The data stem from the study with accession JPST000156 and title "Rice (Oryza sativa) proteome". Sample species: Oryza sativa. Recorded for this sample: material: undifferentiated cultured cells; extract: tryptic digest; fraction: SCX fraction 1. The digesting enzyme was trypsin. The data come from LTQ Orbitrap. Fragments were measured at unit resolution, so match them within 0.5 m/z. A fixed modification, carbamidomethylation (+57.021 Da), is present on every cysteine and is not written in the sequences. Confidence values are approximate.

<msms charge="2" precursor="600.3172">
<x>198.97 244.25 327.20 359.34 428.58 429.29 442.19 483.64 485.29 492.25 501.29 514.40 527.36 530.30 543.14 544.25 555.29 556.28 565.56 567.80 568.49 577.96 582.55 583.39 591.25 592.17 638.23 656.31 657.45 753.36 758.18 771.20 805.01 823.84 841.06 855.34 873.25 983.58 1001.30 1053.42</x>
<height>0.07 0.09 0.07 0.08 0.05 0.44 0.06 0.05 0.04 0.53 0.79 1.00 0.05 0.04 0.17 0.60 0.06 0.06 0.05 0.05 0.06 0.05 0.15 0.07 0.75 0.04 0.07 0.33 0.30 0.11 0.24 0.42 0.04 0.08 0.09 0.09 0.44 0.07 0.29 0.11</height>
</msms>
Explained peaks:
198.97  b_2+
327.20  b_3+
429.29  y_4+
442.19  b_4+
501.29  y_9++
543.14  b_5+
544.25  y_5+
591.25  p-H2O++
638.23  b_6-H2O+
656.31  b_6+
753.36  b_7-H2O+
758.18  y_7+
771.20  b_7+
855.34  y_8-H2O+
873.25  y_8+
1001.30  y_9+
1053.42  b_10+
Possible peptides: {"VVQDTIDPNAK": 0.99}
Elemental formula: C51H86N14O19 | Backbone bonds with an ion: 7 of 10 | Order not fixed by the main ion series: P8-A10